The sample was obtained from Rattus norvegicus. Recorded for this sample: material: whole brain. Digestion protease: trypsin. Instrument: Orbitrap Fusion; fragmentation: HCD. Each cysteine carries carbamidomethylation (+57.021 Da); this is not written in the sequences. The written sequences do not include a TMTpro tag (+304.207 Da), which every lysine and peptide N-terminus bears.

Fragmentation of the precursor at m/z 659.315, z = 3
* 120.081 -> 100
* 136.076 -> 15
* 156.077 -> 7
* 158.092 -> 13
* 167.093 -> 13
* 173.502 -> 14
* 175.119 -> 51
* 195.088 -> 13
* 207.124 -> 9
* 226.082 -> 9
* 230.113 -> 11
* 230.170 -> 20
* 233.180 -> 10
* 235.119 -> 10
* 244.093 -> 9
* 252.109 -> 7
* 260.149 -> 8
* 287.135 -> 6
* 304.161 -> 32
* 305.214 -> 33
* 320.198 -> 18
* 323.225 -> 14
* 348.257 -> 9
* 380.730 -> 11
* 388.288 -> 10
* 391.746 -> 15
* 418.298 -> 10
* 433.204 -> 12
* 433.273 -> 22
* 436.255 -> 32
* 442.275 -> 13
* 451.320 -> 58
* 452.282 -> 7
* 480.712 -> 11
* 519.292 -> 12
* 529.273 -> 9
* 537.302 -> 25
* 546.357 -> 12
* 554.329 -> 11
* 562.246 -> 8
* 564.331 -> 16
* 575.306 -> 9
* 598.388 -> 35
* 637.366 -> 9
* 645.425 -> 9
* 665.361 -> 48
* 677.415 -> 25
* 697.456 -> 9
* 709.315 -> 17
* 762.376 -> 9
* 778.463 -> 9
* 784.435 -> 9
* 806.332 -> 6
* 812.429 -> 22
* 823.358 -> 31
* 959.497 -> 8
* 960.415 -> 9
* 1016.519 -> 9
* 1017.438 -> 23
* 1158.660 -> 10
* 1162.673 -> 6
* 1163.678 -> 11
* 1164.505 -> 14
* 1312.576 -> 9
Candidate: MTQFFGHNFEEER
Chance of being right: 0.99
Other candidates: -
Mods: only the fixed ones | Share of listed intensity explained: 55% | Bond coverage: 12 of 12 | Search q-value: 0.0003 | Species: Rattus norvegicus | Order not shown by the fragments: none
Matched peaks:
120.081 imm(F)
158.092 y_1-NH3
167.093 internal GH-CO
175.119 y_1
195.088 internal GH
230.113 internal TQ
252.109 internal HN
287.135 y_2-NH3
304.161 y_2
305.214 cleaved tag
433.204 y_3
436.255 b_1
480.712 y_7 2+
519.292 b_2-H2O
537.302 b_2
562.246 y_4
637.366 a_3
665.361 b_3
709.315 y_5
784.435 a_4
806.332 y_6-NH3
812.429 b_4
823.358 y_6
959.497 b_5
960.415 y_7
1016.519 b_6
1017.438 y_8
1164.505 y_9